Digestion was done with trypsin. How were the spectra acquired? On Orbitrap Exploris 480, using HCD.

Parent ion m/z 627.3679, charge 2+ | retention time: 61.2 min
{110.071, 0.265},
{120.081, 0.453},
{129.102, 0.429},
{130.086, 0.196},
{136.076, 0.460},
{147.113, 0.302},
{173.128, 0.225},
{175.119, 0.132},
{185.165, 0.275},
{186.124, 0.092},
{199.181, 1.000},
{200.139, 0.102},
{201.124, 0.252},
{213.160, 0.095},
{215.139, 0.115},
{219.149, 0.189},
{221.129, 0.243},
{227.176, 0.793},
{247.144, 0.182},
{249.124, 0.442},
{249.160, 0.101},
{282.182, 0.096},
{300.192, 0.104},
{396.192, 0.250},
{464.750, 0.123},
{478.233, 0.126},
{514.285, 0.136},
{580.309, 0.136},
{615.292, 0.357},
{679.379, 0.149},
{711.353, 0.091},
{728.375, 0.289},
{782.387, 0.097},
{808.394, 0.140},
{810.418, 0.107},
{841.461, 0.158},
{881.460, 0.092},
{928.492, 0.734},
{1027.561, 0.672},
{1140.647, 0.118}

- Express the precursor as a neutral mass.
  Neutral mass: 1252.721 Da; formula: (m/z − 1.00728) × 2.

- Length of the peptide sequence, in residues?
  Peptide length = 11 residues.

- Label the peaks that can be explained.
  147.11 (y1 +K) | 478.23 (y4 +EMA) | 615.29 (y5 +H) | 728.38 (y6 +L) | 841.46 (y7 +L) | 928.49 (y8 +S) | 464.75 (y8++) | 1027.56 (y9 +V) | 514.29 (y9++) | 1140.65 (y10 +L) | 227.18 (b2 +IL) | 129.10 (y1-H2O) | 130.09 (y1-NH3) | 200.14 (y2-H2O) | 201.12 (y2-NH3) | 711.35 (y6-NH3) | 199.18 (a2) | 185.17 (LV-CO internal) | 213.16 (LV internal) | 282.18 (LVS-H2O internal) | 300.19 (LVS internal) | 110.07 (imm. H)

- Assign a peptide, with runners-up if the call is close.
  {"ILVSLLHEMAK": "99%"}

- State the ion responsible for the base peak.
  The ion observed at m/z 199.181 is a2. It represents the first 2 residues (IL), charge 1+, minus CO.

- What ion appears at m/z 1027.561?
  Ion y9 is the peak at m/z 1027.561: the last 9 residues (VSLLHEMAK), charge 1+.